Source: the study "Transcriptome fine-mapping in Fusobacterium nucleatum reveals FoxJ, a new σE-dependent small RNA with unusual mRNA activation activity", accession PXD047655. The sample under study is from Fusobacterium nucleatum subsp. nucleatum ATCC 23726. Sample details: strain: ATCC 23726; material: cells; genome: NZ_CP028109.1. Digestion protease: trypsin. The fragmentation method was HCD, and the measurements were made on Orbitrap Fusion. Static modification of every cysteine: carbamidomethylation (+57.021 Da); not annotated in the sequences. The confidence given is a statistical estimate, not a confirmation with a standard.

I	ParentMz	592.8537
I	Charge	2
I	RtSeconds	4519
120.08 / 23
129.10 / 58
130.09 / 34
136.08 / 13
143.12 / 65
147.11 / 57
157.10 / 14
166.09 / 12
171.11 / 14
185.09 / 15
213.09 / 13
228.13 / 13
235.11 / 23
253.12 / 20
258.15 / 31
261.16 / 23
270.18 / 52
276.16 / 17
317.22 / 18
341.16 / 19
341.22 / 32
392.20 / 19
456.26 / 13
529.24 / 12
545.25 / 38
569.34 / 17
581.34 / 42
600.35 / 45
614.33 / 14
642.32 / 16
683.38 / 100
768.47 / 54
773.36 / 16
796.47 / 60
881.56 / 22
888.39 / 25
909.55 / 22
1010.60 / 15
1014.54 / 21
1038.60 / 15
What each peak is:
- 147.11: y1+ +K
- 276.16: y2+ +E
- 456.26: b4+
- 569.34: b5+ +I
- 683.38: b6+ +N
- 796.47: b7+ +I
- 909.55: b8+ +L
- 1038.60: b9+ +E
- 129.10: y1-H2O+
- 130.09: y1-NH3+
- 258.15: y2-H2O+
- 768.47: a7+
- 881.56: a8+
- 1010.60: a9+
- 341.22: internal IIN
Putative IDs:
1) ARDIINILEK	99%
Formula: C52H93N15O16; Error: +0.3 ppm; Share of listed intensity explained: 48%; Bonds covered: 6 of 9; From protein: Dinuclear metal center protein, YbgI family (HMPREF0397_0657, D5RBS2); Protein positions: 3-12; Measured neutral mass: 1183.693 Da; Residues the ladder does not order: A1-I4